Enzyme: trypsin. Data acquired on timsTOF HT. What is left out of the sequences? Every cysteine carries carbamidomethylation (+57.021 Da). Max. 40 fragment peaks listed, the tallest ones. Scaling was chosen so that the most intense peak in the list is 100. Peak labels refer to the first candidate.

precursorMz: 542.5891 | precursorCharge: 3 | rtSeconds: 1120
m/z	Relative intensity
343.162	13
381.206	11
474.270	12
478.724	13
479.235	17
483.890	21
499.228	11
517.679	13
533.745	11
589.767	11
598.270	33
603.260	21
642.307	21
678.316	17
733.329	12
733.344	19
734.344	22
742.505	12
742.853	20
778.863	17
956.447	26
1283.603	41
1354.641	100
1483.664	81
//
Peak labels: [(474.270, "y5"), (956.447, "y9"), (478.724, "y9++"), (1283.603, "y12"), (642.307, "y12++"), (1354.641, "y13"), (1483.664, "y14"), (343.162, "b4"), (533.745, "y10-H2O++"), (598.270, "y11-NH3++"), (733.344, "y14-H2O++")]
Ranking:
  AAEAAQQTDHEGQAAK: probable
Elemental formula: C65H104N22O27; Calculated mass: 1624.7441 Da; Mass error: +0.8 ppm